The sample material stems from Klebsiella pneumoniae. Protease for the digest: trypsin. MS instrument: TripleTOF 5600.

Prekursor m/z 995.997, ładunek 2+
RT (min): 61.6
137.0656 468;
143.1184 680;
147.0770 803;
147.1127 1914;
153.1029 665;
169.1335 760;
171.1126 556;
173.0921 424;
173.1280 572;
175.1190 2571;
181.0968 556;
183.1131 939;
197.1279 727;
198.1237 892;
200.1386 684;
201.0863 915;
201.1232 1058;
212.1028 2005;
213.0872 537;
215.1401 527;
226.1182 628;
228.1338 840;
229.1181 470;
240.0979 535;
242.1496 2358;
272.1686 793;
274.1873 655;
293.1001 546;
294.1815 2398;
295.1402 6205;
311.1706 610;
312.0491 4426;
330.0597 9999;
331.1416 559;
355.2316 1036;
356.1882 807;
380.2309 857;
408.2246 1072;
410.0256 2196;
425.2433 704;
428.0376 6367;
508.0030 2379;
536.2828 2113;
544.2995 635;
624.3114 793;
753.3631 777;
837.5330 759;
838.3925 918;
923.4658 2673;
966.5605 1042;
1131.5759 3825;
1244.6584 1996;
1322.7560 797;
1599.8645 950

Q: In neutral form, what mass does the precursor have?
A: (m/z − 1.00728) × 2 = 1989.979 Da.

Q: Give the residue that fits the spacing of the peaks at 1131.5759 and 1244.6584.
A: Here the gap is 113.0825, a match for leucine or isoleucine (L/I) with its residue mass of 113.0841.

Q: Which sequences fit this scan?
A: T(ph)PNIQIIHAGLEC(cam)GLFK
How sure: confident

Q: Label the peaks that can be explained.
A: y1 147.1127 | b2-H3PO4 181.0968 | int. AGL 242.1496 | y2 294.1815 | b3-H3PO4 295.1402 | int. C(cam)GL 331.1416 | int. IQI 355.2316 | b4-H3PO4 408.2246 | b5-H3PO4 536.2828 | y5 624.3114 | y6 753.3631 | y8 923.4658 | y10 1131.5759 | y11 1244.6584

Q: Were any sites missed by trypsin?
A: No site was missed.

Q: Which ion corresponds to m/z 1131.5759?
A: The ion at m/z 1131.5759 is y10, corresponding to the last 10 residues (HAGLECGLFK), charge 1+.

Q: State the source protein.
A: Cytosol non-specific dipeptidase (DM078_24590, A0AB73VWP7), residues 422 to 438; it is shared, with other genes numbering 5.

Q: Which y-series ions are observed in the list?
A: y1, y2, y5, y6, y8, y10 and y11.